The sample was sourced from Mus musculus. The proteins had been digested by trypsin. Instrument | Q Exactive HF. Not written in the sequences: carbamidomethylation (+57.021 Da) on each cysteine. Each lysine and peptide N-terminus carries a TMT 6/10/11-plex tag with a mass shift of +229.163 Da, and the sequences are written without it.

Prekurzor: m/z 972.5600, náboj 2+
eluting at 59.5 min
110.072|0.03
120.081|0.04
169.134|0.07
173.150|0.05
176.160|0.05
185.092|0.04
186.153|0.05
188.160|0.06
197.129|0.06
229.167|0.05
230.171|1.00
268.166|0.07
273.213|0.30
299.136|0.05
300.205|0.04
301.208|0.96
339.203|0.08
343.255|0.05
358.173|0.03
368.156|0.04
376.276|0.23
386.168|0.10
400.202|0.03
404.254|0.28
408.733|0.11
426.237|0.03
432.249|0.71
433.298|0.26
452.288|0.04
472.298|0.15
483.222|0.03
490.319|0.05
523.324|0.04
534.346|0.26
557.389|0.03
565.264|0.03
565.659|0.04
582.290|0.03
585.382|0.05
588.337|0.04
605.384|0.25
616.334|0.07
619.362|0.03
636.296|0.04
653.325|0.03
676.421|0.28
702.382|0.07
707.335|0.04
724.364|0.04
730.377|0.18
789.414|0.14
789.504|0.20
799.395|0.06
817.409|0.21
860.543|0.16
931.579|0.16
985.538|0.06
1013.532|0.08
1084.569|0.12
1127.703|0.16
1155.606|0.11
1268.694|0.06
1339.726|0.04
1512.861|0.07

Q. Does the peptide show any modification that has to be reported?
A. Negative.

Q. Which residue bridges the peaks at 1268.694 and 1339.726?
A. The peaks are 71.032 apart, matching alanine (A) with residue mass 71.037.

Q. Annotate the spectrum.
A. 376.276: y1, 433.298: y2, 534.346: y3, 605.384: y4, 676.421: y5, 789.504: y6, 860.543: y7, 931.579: y8, 1127.703: y10, 1512.861: y14, 301.208: b1, 432.249: b2, 616.334: b4, 730.377: b5, 817.409: b6, 1013.532: b8, 1084.569: b9, 1155.606: b10, 1268.694: b11, 1339.726: b12, 799.395: b6-18, 273.213: a1, 404.254: a2, 588.337: a4, 702.382: a5, 789.414: a6, 985.538: a8, 169.134: int. PV-28, 185.092: int. PS, 197.129: int. PV, 268.166: int. PVA, 299.136: int. PSN, 339.203: int. PVAA, 386.168: int. PSNS, 452.288: int. PVAAL, 483.222: int. PSNSP, 523.324: int. PVAALA, 582.290: int. PSNSPV, 230.171: intact tag

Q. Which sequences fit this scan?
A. AMPSNSPVAALAATGK [99%]

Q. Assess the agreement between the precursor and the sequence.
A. Calc. m/z 972.5531, error +7.1 ppm.